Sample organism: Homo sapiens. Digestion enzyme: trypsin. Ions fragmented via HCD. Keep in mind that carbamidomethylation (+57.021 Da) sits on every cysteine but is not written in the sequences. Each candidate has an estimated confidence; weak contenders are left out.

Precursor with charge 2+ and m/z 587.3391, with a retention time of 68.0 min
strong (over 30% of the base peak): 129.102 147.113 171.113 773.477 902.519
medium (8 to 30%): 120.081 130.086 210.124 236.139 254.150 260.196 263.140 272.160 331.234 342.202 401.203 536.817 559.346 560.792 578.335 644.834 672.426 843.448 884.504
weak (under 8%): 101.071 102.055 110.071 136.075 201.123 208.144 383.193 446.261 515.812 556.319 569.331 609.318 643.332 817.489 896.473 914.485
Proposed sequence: (ac)-TKETLLDAIK
Est. probability: 99%
Calculated monoisotopic mass: 1172.6653 Da; Precursor mass error: -1.4 ppm; Cleavages seen: 9 of 9; Source protein: Collagen alpha-1(XIV) chain (COL14A1, Q05707); Residues: 1092-1101; Taxon: Homo sapiens; Order taken from the database: none
Explained peaks: 147.113 -> y1, 260.196 -> y2, 331.234 -> y3, 446.261 -> y4, 559.346 -> y5, 672.426 -> y6, 773.477 -> y7, 902.519 -> y8, 515.812 -> y9++, 272.160 -> b2, 401.203 -> b3, 843.448 -> b7, 914.485 -> b8, 129.102 -> y1-H2O, 130.086 -> y1-NH3, 884.504 -> y8-H2O, 254.150 -> b2-H2O, 383.193 -> b3-H2O, 896.473 -> b8-H2O, 578.335 -> prec-H2O++, 342.202 -> internal-LLD, 102.055 -> imm E